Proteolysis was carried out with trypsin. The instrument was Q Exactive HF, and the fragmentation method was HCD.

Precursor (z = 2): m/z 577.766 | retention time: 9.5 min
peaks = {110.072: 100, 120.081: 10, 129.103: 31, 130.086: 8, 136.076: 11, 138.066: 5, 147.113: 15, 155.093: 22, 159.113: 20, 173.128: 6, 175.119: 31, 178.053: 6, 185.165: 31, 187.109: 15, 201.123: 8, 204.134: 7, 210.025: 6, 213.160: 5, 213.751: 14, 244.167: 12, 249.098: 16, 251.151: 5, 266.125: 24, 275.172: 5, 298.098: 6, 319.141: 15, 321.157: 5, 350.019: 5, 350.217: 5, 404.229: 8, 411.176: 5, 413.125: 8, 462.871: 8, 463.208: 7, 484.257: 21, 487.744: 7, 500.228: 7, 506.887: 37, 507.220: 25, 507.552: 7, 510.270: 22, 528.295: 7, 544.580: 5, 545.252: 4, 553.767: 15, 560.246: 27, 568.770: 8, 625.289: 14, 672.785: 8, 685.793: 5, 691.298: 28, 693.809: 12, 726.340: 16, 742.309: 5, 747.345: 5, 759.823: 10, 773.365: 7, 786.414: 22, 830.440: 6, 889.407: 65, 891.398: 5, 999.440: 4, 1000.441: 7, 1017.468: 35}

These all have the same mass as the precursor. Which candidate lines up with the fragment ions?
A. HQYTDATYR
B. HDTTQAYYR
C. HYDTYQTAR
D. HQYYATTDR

Answer: A
The counts of b and y ions that match are 7 for A, 2 for B, 2 for C and 5 for D.

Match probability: 0.99
Fragment matches: 110.072 imm(H), 136.076 imm(Y), 175.119 y1, 249.098 b2-NH3, 266.125 b2, 321.157 y2-NH3, 411.176 b3-H2O, 500.228 y8-H2O^2, 510.270 y4, 625.289 y5, 726.340 y6, 889.407 y7, 1000.441 y8-NH3, 1017.468 y8